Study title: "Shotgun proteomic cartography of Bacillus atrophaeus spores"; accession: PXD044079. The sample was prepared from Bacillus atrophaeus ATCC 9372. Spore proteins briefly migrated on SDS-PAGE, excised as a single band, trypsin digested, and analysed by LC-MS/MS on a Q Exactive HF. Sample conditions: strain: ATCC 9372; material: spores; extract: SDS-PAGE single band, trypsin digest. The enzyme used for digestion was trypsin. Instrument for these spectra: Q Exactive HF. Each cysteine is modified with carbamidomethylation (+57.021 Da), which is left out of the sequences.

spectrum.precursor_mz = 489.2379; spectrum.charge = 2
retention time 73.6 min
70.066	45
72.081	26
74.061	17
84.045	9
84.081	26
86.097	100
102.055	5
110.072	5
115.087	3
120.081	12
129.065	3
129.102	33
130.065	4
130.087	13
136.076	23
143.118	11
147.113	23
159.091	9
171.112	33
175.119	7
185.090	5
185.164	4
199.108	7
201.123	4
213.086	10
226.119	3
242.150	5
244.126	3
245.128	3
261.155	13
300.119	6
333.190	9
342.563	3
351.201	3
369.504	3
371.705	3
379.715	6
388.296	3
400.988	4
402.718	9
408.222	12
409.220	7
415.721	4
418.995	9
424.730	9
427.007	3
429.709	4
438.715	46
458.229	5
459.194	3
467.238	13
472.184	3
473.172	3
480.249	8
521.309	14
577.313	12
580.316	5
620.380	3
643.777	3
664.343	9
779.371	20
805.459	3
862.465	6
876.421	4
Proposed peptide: TPDSPFWK
Confidence: 99%
Precursor mass error: -4.3 ppm; Bond coverage: 6 of 7; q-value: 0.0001; Organism: Bacillus atrophaeus; Measured neutral mass: 976.461 Da; Order taken from the database: P5-F6
Fragment ions:
70.066	45 "imm. P"
72.081	26 "n/a"
74.061	17 "a1+"
84.045	9 "n/a"
84.081	26 "imm. K-NH3"
86.097	100 "n/a"
102.055	5 "n/a"
110.072	5 "n/a"
115.087	3 "n/a"
120.081	12 "imm. F"
129.065	3 "n/a"
129.102	33 "y1-H2O+"
130.065	4 "n/a"
130.087	13 "y1-NH3+"
136.076	23 "n/a"
143.118	11 "n/a"
147.113	23 "y1+"
159.091	9 "imm. W"
171.112	33 "a2+"
175.119	7 "n/a"
185.090	5 "n/a"
185.164	4 "n/a"
199.108	7 "b2+"
201.123	4 "n/a"
213.086	10 "n/a"
226.119	3 "n/a"
242.150	5 "n/a"
244.126	3 "n/a"
245.128	3 "n/a"
261.155	13 "n/a"
300.119	6 "int PDS"
333.190	9 "y2+"
342.563	3 "n/a"
351.201	3 "n/a"
369.504	3 "n/a"
371.705	3 "n/a"
379.715	6 "n/a"
388.296	3 "n/a"
400.988	4 "n/a"
402.718	9 "n/a"
408.222	12 "n/a"
409.220	7 "n/a"
415.721	4 "n/a"
418.995	9 "n/a"
424.730	9 "n/a"
427.007	3 "n/a"
429.709	4 "y7-H2O++"
438.715	46 "y7++"
458.229	5 "n/a"
459.194	3 "n/a"
467.238	13 "n/a"
472.184	3 "n/a"
473.172	3 "n/a"
480.249	8 "n/a"
521.309	14 "n/a"
577.313	12 "y4+"
580.316	5 "n/a"
620.380	3 "n/a"
643.777	3 "n/a"
664.343	9 "y5+"
779.371	20 "y6+"
805.459	3 "n/a"
862.465	6 "n/a"
876.421	4 "y7+"